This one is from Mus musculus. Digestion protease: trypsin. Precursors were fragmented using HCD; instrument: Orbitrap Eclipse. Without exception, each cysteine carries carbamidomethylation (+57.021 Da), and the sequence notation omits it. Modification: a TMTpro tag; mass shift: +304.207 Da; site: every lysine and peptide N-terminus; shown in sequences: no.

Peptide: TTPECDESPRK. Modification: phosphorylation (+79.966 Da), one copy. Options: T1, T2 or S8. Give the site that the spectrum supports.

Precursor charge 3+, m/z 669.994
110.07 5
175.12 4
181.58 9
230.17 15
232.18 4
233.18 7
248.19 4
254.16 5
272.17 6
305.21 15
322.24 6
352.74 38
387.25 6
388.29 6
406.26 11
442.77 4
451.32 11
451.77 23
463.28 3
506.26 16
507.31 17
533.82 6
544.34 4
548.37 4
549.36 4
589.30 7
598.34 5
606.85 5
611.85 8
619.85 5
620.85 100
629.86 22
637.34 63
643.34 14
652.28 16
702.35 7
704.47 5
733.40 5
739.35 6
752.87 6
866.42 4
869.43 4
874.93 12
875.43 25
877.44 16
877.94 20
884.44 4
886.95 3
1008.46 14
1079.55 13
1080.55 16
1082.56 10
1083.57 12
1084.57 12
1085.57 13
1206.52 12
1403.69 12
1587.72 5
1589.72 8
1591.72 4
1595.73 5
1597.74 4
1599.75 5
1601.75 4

The observation of b2 at 507.31, b4 at 733.40 and b6 at 1008.46 is consistent with S8 and inconsistent with T2. With the modification on S8 there is a fit to b1 at 406.26, b2 at 507.31 and b6 at 1008.46; with it on T1 there is not. The modification is on S8: TTPECDES(+79.97)PRK.

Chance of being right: 99%
Labelled peaks: 305.21 -> tag ion, 352.74 -> y3^2, 387.25 -> y4-H3PO4^2, 406.26 -> b1, 451.32 -> y1, 451.77 -> y5-H3PO4^2, 507.31 -> b2, 589.30 -> y7-H3PO4^2, 637.34 -> precursor-H3PO4^3, 702.35 -> y9-H3PO4^2, 704.47 -> y3, 733.40 -> b4, 752.87 -> y10-H3PO4^2, 875.43 -> b5-H2O, 1008.46 -> b6, 1206.52 -> b8-H3PO4, 1403.69 -> y9-H3PO4